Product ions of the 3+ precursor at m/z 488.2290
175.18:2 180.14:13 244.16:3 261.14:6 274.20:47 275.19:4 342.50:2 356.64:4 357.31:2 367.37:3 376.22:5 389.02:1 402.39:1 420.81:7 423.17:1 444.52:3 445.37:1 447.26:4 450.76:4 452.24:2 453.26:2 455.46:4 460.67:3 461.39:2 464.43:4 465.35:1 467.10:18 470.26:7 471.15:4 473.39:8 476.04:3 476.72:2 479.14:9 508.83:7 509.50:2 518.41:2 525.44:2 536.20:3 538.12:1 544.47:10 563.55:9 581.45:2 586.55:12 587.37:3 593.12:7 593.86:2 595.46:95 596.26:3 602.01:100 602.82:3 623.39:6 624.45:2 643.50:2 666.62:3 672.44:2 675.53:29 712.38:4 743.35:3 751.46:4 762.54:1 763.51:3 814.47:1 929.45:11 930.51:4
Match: LM(ox)DAAGHQSFDVR
Confidence: 99%
Mods: oxidation on M2
Chemical formula: C61H95N19O21S
Mass error: -1.3 ppm
Explained intensity: 65%
Backbone bonds with an ion: 8 of 12
Order not fixed by the main ion series: G6-H7, S9-D11, V12-R13
Assigned peaks: 261.14 (b2), 274.20 (y2), 420.81 (b8++), 447.26 (b4), 473.39 (y8++), 508.83 (y9++), 544.47 (y10++), 586.55 (b11-H2O++), 595.46 (b11++), 602.01 (y11++), 623.39 (y5), 624.45 (y5 isotope), 675.53 (y12++), 712.38 (b7), 751.46 (y6)

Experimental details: Sample conditions: run type: fraction series; organism: Methanosaeta and Candidatus Velamenicoccus archaeovorus (enrichment culture); material: cells; medium: methanogenic medium with limonene as carbon source; fraction: gel slice 02. The peptides come from proteins digested with trypsin. Spectra were recorded on LTQ Orbitrap Velos using CID fragmentation. The fragment scans are low resolution (about ±0.5 m/z).